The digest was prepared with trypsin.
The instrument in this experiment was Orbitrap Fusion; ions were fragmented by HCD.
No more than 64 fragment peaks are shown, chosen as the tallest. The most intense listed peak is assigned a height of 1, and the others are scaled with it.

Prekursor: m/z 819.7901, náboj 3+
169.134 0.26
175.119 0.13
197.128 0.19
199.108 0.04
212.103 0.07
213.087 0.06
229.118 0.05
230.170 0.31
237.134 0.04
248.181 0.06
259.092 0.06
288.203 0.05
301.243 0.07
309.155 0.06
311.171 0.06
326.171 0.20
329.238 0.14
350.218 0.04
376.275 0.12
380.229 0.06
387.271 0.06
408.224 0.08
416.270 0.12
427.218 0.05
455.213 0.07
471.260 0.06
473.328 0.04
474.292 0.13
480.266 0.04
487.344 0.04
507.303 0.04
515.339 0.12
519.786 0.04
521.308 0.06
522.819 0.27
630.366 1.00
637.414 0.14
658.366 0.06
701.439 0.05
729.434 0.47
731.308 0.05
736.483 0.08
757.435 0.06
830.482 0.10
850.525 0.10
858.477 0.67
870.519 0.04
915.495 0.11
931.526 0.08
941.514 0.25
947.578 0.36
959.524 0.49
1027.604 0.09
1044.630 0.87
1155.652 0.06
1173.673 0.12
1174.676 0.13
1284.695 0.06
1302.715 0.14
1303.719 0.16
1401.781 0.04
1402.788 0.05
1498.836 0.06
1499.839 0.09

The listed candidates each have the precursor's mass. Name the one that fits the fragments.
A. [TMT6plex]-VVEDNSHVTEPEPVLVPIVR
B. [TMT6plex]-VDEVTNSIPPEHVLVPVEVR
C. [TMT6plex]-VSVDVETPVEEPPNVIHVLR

Candidate C: [TMT6plex]-VSVDVETPVEEPPNVIHVLR.

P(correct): 99%
Fragment assignments: PV-CO internal at 169.134, y1 at 175.119, PV internal at 197.128, TP internal at 199.108, PN internal at 212.103, VE internal at 229.118, cleaved tag at 230.170, HV internal at 237.134, EE internal at 259.092, y2 at 288.203, a1 at 301.243, PPN internal at 309.155, PNV internal at 311.171, PVE internal at 326.171, b1 at 329.238, VIH internal at 350.218, y3 at 387.271, PPNV internal at 408.224, b2 at 416.270, VETP internal at 427.218, PVEE internal at 455.213, y8 2+ at 474.292, a3 at 487.344, y4-NH3 at 507.303, b3 at 515.339, PPNVI internal at 521.308, y9 2+ at 522.819, b4 at 630.366, y5 at 637.414, PPNVIH internal at 658.366, a5 at 701.439, b5 at 729.434, y6 at 736.483, a6 at 830.482, y7 at 850.525, b6 at 858.477, a7 at 931.526, b7-H2O at 941.514, y8 at 947.578, b7 at 959.524, y9-NH3 at 1027.604, y9 at 1044.630, b9 at 1155.652, y10 at 1173.673, y10 iso1 at 1174.676, b10 at 1284.695, y11 at 1302.715, y11 iso1 at 1303.719, y12 at 1401.781, y12 iso1 at 1402.788, y13 at 1498.836, y13 iso1 at 1499.839